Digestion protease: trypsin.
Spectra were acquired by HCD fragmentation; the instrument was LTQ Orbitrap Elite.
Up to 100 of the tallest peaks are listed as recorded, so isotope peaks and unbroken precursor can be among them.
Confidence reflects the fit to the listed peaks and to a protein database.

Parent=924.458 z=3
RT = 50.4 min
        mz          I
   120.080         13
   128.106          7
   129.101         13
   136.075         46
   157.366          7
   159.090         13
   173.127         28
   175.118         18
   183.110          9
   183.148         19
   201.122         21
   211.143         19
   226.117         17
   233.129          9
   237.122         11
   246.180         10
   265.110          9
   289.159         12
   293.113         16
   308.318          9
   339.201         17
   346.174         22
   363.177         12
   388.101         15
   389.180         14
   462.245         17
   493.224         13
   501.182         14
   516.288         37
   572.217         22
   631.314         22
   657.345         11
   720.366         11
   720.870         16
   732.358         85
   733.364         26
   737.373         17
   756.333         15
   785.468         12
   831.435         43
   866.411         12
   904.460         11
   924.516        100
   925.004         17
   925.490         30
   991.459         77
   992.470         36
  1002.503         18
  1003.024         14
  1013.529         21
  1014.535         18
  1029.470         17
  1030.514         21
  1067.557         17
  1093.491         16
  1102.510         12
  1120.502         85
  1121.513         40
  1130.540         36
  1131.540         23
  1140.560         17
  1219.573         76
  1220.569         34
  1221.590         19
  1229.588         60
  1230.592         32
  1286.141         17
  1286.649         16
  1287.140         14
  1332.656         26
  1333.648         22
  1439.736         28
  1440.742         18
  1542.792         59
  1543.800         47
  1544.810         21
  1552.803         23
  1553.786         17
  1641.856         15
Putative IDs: {"VTYEGFAPHQVPLIVEC(cam)VTDNINR": "probable"}
Modifications: carbamidomethylation on C17 | Chemical formula: C123H191N33O38S | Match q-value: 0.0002 | Measured neutral mass: 2770.352 Da
What each peak is: 175.118: y(1), 289.159: y(2), 516.288: y(4), 631.314: y(5), 732.358: y(6), 831.435: y(7), 991.459: y(8), 1120.502: y(9), 1219.573: y(10), 1332.656: y(11), 1542.792: y(13), 1641.856: y(14), 1002.503: y(17)++, 1286.141: y(22)++, 201.122: b(2), 493.224: b(4), 1130.540: b(10), 1229.588: b(11), 1439.736: b(13), 720.366: b(13)++, 1552.803: b(14), 1102.510: y(9)-H2O, 183.110: b(2)-H2O, 346.174: b(3)-H2O, 173.127: a(2), 183.148: int. PL-CO, 211.143: int. PL, 293.113: int. YE, 363.177: int. PHQ, 462.245: int. PHQV, 120.080: immonium F, 136.075: immonium Y, 720.870: b(13)++ iso1, 733.364: y(6) iso1, 992.470: y(8) iso1, 1121.513: y(9) iso1, 1131.540: b(10) iso1, 1220.569: y(10) iso1, 1230.592: b(11) iso1, 1286.649: y(22)++ iso1, 1287.140: y(22)++ iso2, 1333.648: y(11) iso1, 1440.742: b(13) iso1, 1543.800: y(13) iso1, 1544.810: y(13) iso2